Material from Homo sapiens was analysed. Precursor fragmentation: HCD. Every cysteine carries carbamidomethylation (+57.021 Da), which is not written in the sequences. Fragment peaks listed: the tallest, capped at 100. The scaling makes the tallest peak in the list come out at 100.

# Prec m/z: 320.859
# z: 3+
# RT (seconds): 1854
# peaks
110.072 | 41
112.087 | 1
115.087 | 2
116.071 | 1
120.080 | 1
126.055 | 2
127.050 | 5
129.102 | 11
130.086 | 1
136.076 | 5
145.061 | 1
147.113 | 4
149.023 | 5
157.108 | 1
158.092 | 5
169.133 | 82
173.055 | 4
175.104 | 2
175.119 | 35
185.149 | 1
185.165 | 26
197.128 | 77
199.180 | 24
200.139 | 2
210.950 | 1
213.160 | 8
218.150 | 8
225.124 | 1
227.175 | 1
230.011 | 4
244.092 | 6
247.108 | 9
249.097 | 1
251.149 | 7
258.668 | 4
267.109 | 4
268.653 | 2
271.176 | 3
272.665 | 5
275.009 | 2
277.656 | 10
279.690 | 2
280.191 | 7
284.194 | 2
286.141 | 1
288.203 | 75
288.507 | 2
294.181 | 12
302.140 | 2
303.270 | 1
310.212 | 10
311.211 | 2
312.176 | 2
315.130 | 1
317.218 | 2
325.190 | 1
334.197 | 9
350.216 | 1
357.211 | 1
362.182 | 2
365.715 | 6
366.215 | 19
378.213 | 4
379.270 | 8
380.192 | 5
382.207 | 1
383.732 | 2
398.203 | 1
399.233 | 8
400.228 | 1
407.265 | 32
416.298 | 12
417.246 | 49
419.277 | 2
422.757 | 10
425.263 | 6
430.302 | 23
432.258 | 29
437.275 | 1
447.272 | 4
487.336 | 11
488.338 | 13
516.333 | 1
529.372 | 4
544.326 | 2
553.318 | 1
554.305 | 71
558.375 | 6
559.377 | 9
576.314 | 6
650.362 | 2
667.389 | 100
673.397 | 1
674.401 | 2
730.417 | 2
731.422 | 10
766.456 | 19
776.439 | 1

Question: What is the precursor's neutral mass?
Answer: Neutral mass: 959.555 Da; formula: (m/z − 1.00728) × 3.

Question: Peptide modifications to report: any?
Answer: The answer is no.

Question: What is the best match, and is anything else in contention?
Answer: PPVIHELR - 0.99

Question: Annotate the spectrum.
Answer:
  110.072 H immonium
  112.087 R-NH3 immonium
  157.108 y1-H2O
  158.092 y1-NH3
  169.133 PV-CO internal
  175.119 y1
  185.165 VI-CO internal
  197.128 PV internal
  213.160 VI internal
  249.097 HE-H2O internal
  251.149 IH internal
  267.109 HE internal
  268.653 y4-H2O^2
  271.176 y2-NH3
  272.665 b5^2
  277.656 y4^2
  288.203 y2
  288.507 y7^3
  294.181 b3
  310.212 PVI internal
  325.190 y5-H2O^2
  334.197 y5^2
  350.216 VIH internal
  362.182 IHE-H2O internal
  379.270 a4
  380.192 IHE internal
  383.732 y6^2
  399.233 y3-H2O
  407.265 b4
  417.246 y3
  432.258 y7^2
  447.272 PVIH internal
  516.333 a5
  544.326 b5
  554.305 y4
  576.314 PVIHE internal
  650.362 y5-NH3
  667.389 y5
  766.456 y6